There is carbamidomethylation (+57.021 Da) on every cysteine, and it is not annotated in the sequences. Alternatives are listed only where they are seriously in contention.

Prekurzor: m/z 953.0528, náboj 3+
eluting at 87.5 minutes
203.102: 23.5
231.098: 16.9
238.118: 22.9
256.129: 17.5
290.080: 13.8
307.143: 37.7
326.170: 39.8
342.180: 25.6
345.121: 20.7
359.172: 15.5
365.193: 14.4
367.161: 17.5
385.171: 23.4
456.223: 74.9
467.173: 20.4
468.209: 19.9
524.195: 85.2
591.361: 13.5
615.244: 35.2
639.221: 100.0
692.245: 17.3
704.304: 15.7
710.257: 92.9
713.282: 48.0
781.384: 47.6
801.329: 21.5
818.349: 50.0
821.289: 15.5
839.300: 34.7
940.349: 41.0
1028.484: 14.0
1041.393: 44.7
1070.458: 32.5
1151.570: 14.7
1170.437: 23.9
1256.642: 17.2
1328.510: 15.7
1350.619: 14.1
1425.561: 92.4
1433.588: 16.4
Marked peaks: {"307.143": "y2 +CK", "467.173": "y3 +C", "524.195": "y4 +G", "639.221": "y5 +N[+0.9840]", "710.257": "y6 +A", "839.300": "y7 +E", "940.349": "y8 +T", "1041.393": "y9 +T", "1170.437": "y10 +E", "1328.510": "y12 +GT", "1425.561": "y13 +P", "713.282": "y13²⁺", "203.102": "b2 +TT", "704.304": "b6", "818.349": "b7 +N", "1028.484": "b9 +PL", "821.289": "y7-H2O", "345.121": "b3-H2O", "231.098": "int. TE", "238.118": "int. PGT-H2O", "256.129": "int. PGT", "290.080": "int. CE", "326.170": "int. PLD", "342.180": "int. PPF", "359.172": "int. PFN", "385.171": "int. EPGT", "456.223": "int. PPFN", "615.244": "int. PLDCE"}
Possible identities:
1. TTCPPFNPLDCEPGTETTEAN[+0.9840]GCCK 99%
Formula: C115H177N31O46S4; Explained intensity: 81%; Bond coverage: 15 of 24

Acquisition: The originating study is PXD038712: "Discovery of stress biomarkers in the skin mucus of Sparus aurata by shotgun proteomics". Sample source (organism): Sparus aurata. The sample: material: skin mucus; treatment: hypoxia. The enzyme used for digestion was trypsin. Data acquired on Q Exactive.